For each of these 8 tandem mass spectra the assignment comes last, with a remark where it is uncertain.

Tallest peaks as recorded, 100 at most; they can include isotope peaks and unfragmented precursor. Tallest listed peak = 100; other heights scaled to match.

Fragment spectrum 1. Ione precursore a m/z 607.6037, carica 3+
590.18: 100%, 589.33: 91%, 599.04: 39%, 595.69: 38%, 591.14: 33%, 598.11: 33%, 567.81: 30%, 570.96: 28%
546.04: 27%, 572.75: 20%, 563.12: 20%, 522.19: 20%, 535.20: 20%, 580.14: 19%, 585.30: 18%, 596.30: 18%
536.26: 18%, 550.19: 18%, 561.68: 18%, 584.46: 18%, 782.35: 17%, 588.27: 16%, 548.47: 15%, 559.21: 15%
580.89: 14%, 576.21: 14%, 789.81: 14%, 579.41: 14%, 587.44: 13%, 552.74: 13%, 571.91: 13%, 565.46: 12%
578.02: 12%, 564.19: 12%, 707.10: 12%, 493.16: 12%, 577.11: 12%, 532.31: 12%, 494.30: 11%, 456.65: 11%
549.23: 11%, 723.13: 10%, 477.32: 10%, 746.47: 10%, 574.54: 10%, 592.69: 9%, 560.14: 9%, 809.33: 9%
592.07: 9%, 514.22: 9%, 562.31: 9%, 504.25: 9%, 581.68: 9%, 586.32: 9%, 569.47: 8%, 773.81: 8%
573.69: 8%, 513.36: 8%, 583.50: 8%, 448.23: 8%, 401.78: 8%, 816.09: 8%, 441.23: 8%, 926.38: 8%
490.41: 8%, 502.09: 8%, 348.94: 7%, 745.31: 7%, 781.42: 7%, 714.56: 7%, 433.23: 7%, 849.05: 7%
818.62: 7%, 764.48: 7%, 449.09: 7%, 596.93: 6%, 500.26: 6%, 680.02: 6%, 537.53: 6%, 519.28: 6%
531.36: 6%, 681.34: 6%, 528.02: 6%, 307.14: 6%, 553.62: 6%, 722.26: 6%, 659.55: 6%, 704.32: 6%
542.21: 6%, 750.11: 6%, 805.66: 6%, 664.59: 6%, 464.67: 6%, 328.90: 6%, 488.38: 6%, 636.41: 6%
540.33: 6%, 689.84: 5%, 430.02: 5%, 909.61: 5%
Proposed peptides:
* NAAHQNKFGEDMPHSH via the M+1 peak (90%)
Intensity explained: 7%; Backbone bonds with an ion: 5 of 15; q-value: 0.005; Protein: Protein deacetylase HDAC6 (Hdac6, Q9Z2V5); Species: Mus musculus; Measured neutral mass: 1819.789 Da (M+1 peak)
Annotated peaks:
477.32,y4
504.25,b5-H2O
522.19,b5 or y13+++
592.69,y10++
636.41,b6
723.13,y6
764.48,b7
782.35,y13++

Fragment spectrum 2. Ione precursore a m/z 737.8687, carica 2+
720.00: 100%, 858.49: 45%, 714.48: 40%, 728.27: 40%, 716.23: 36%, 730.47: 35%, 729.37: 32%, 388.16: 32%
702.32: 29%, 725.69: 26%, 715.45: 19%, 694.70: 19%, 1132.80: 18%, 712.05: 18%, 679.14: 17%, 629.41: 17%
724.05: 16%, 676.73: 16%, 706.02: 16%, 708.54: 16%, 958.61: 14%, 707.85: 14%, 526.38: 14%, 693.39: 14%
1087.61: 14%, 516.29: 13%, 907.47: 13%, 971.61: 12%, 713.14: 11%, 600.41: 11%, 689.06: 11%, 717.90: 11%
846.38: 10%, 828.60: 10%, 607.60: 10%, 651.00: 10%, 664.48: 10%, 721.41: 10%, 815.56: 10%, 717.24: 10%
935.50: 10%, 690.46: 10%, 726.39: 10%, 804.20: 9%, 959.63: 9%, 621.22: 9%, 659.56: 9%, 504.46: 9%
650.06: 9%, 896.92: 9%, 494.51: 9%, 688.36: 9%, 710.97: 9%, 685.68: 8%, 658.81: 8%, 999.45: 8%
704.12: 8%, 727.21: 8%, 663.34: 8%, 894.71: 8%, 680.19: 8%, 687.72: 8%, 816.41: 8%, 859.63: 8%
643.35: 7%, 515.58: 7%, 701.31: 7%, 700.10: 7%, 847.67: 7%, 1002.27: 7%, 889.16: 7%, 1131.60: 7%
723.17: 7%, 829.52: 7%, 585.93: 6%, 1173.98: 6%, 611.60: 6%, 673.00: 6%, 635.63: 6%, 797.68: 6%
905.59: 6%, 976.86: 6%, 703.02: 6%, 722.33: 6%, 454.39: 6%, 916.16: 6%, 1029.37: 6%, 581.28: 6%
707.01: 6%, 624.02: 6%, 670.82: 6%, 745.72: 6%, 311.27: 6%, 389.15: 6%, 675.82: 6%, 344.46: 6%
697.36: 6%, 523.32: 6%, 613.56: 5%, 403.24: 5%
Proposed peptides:
* (cam)-TGQC(cam)LQTLQGPSK (65%)
Measured neutral mass: 1473.723 Da
Annotated peaks:
388.16,y4
389.15,y4 13C
516.29,y5
629.41,y6
730.47,y7
846.38,b7
858.49,y8
859.63,y8 13C
971.61,y9
1087.61,b9
1131.60,y10

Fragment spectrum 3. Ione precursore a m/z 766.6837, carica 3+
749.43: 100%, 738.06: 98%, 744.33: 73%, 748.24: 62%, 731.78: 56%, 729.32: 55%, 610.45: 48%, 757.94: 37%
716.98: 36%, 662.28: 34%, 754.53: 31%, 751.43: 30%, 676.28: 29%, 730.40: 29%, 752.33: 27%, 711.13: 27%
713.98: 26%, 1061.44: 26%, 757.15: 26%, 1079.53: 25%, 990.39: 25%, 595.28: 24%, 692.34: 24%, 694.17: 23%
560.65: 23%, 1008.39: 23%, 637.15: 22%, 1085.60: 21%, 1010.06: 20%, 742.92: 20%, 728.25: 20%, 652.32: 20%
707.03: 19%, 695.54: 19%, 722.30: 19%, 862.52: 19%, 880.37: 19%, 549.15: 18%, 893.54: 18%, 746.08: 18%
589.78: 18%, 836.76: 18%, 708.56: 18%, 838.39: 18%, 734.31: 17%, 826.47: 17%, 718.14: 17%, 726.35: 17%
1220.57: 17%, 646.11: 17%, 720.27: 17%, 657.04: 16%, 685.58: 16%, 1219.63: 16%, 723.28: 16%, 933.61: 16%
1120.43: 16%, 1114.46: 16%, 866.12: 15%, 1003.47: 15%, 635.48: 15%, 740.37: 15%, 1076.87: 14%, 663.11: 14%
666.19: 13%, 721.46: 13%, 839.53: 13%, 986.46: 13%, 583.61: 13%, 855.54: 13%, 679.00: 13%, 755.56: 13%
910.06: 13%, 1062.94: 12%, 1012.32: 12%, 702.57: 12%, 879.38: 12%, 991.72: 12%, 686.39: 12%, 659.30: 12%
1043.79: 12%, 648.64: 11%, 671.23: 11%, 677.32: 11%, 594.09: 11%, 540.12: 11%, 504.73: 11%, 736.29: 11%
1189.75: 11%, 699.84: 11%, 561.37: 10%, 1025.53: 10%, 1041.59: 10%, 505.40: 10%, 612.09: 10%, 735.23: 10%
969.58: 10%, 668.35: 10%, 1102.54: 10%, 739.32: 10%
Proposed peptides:
* EYTEENIQLVADGC(cam)C(pam)NLQK (70%)
Measured neutral mass: 2297.029 Da
Annotated peaks:
589.78,y10++
610.45,b10++
652.32,b5
676.28,y5
677.32,y5 13C
731.78,b13++
748.24,b6-H2O
879.38,b7
893.54,y7
1003.47,y17++ or b17-H2O++
1008.39,y8
1079.53,y9
1120.43,b9
1219.63,b10

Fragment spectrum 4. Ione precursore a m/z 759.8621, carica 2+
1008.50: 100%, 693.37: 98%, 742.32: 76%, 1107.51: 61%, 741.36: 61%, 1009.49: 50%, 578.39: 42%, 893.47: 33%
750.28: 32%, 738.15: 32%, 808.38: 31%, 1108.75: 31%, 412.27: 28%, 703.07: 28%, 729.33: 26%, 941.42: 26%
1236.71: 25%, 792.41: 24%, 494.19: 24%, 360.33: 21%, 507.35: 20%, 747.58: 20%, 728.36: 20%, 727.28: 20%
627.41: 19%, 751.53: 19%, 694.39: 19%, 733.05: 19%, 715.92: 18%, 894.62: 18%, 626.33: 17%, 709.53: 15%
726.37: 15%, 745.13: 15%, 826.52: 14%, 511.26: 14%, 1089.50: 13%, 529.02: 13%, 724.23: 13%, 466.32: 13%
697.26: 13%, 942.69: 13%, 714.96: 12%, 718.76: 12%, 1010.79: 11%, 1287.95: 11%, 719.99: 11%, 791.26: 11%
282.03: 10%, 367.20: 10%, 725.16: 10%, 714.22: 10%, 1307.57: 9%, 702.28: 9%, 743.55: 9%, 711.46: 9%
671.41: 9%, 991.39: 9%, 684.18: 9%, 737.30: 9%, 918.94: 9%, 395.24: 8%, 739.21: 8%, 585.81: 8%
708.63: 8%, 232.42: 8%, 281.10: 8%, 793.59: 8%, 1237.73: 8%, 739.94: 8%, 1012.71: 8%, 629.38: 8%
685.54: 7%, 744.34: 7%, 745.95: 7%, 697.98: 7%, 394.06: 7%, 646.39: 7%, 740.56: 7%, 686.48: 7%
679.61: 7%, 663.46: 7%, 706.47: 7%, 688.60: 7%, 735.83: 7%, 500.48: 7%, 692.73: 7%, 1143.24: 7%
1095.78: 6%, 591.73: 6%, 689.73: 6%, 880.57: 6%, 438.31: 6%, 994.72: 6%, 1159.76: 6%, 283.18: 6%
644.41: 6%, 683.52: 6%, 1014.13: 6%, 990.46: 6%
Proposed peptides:
* (cam)-GPAEVDTVDAFQGR (85%)
Intensity explained: 44%; Backbone bonds with an ion: 12 of 13; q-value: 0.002; Protein: Probable helicase senataxin (Setx, A2AKX3); Species: Mus musculus; Measured neutral mass: 1517.710 Da
Annotated peaks:
232.42,y2
360.33,y3
394.06,b4-H2O
412.27,b4
507.35,y4
511.26,b5
578.39,y5
626.33,b6
693.37,y6
694.39,y6 13C
703.07,y13++
727.28,b7
792.41,y7
793.59,y7 13C
808.38,b8-H2O
826.52,b8
893.47,y8
894.62,y8 13C
941.42,b9
990.46,y9-H2O
1008.50,y9
1009.49,y9 13C
1107.51,y10
1236.71,y11
1237.73,y11 13C
1307.57,y12

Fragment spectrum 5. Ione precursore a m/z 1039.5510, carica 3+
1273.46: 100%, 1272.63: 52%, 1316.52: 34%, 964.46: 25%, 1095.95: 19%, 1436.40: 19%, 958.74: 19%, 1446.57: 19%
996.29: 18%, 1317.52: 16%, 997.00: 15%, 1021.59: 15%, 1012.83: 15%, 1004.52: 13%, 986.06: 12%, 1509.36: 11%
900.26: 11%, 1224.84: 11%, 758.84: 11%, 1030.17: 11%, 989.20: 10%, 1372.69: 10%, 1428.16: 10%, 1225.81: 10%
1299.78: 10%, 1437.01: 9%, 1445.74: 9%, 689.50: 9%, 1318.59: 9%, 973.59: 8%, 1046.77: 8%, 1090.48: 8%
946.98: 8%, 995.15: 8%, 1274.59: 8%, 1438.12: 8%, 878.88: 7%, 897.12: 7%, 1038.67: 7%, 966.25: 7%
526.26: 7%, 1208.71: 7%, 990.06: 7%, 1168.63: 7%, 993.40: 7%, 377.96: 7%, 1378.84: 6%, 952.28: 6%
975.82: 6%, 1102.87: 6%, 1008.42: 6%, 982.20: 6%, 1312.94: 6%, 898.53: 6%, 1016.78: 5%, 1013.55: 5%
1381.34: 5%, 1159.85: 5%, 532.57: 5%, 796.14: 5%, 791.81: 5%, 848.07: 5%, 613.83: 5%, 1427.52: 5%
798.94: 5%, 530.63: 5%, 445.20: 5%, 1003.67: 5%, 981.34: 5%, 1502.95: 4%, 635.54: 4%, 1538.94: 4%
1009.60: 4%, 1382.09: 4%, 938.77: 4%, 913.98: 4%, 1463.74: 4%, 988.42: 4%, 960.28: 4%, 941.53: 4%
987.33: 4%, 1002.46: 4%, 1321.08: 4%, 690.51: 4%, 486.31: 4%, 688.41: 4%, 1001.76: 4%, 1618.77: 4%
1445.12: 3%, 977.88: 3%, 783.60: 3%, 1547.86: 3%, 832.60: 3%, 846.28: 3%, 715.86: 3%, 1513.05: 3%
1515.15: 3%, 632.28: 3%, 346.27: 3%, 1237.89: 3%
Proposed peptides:
* LIEESPIDEVVVTNTVPHELQKLQC(cam)PK via the M+1 peak (55%)
Measured neutral mass: 3115.631 Da (M+1 peak)
Annotated peaks:
689.50,y11++
897.12,y15++
996.29,y17++
1272.63,y22++
1316.52,y23++
1428.16,b25-H2O++ or b25-NH3++
1437.01,b25++
1538.94,b14

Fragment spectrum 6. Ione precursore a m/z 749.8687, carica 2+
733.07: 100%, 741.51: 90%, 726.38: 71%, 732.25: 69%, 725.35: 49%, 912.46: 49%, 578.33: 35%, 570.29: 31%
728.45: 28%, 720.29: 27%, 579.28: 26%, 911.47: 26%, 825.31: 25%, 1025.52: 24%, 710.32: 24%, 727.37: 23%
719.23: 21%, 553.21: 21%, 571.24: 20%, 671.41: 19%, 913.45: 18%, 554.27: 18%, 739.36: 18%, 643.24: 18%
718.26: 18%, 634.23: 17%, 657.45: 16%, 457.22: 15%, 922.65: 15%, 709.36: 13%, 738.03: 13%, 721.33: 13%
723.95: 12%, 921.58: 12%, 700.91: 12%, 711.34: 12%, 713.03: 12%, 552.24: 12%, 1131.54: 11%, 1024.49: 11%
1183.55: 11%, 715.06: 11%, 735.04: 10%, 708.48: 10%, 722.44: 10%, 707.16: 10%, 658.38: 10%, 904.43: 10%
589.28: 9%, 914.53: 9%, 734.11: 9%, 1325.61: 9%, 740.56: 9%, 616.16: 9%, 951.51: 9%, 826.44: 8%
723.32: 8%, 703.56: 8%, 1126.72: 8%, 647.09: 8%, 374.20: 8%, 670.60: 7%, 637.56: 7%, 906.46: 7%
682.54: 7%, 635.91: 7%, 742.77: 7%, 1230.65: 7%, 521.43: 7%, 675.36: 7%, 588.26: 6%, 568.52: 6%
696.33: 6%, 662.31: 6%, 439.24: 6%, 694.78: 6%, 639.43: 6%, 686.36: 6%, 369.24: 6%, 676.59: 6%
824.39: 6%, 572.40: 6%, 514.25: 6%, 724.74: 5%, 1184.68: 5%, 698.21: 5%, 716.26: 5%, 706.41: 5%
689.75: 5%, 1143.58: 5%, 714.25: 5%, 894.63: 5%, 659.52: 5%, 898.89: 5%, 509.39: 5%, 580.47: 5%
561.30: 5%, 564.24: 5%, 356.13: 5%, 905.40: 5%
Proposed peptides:
* (cam)-TGTGTLSVFGM(ox)QAR (55%)
Measured neutral mass: 1497.723 Da
Annotated peaks:
457.22,b5-H2O
521.43,y4
561.30,y5-NH3
570.29,b6-H2O
578.33,y5
588.26,b6
657.45,b7-H2O
675.36,b7
725.35,y6
824.39,y7
911.47,y8
921.58,b9
1024.49,y9

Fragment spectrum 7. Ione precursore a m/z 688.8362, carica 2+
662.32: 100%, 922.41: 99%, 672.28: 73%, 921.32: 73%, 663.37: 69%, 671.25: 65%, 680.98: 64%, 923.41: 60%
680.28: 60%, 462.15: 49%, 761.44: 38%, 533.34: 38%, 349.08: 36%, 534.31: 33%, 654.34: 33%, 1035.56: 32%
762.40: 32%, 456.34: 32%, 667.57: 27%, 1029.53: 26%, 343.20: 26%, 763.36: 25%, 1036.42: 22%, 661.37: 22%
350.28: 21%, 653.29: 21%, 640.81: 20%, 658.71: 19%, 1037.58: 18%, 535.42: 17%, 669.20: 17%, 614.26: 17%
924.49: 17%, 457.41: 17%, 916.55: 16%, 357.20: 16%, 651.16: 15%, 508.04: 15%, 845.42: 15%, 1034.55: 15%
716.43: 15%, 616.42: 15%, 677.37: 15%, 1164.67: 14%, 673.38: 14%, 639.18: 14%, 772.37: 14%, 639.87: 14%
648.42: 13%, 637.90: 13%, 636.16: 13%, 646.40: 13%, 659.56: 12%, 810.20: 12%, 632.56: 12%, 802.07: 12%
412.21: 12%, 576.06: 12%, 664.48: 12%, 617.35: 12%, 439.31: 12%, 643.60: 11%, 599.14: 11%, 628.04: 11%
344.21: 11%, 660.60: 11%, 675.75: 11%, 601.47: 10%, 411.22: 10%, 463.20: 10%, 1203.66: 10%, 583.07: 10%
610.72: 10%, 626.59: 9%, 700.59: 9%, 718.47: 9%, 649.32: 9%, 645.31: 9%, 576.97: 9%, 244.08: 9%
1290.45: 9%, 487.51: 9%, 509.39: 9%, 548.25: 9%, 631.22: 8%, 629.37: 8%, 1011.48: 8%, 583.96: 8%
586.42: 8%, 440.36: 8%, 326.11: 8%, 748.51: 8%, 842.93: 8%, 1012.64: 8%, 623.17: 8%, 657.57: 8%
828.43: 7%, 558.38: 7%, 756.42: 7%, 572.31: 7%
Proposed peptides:
* VNELC(cam)VEALC(pam)R (75%)
Measured neutral mass: 1375.658 Da
Annotated peaks:
326.11,b3-NH3
343.20,b3
349.08,y2
439.31,b4-NH3
456.34,b4
462.15,y3
463.20,y3 13C
533.34,y4
616.42,b5
662.32,y5
680.28,prec-H2O++
761.44,y6
921.32,y7
1011.48,b9-NH3
1034.55,y8

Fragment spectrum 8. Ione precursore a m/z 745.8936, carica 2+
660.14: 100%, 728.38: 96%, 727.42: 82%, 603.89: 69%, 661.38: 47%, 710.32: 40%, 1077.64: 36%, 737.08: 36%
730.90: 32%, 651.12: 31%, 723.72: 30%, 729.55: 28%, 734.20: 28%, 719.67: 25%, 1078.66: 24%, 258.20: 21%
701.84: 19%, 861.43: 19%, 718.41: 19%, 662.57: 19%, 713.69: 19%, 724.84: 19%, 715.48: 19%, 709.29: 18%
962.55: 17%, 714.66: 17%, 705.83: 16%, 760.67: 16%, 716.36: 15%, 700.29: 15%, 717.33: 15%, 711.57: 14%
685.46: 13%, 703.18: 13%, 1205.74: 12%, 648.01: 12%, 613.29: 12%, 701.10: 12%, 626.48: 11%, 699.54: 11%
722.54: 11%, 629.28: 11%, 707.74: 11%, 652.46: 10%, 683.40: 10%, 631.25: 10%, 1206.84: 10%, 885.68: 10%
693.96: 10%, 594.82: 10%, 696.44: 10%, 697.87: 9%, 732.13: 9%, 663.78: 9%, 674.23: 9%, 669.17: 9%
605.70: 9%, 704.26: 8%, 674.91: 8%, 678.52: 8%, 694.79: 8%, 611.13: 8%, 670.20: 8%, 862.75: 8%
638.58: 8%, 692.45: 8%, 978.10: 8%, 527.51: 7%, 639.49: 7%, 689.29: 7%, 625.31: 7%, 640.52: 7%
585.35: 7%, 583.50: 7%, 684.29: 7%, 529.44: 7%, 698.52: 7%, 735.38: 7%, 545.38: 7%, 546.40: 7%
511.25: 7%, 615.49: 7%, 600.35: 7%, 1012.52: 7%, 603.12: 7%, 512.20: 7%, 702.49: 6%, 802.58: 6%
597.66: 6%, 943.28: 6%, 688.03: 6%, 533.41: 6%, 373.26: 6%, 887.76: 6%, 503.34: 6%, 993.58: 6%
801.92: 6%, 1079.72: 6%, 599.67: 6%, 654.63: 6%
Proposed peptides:
* (cam)-DIKDTTVGTLSQR (75%)
Measured neutral mass: 1489.773 Da
Annotated peaks:
258.20,a2
373.26,y3-NH3
503.34,y4
511.25,b4-H2O
529.44,b4
613.29,b5-NH3
660.14,y12++
661.38,y6
662.57,y6 13C
737.08,prec-H2O++
861.43,y8
962.55,y9
1077.64,y10
1078.66,y10 13C
1205.74,y11
1206.84,y11 13C

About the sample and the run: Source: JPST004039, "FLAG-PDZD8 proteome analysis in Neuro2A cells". Derived from Mus musculus. The proteins had been digested by trypsin. Measurements were performed with LTQ Orbitrap as the instrument. Fragment masses are of low resolution, good to about 0.5 m/z.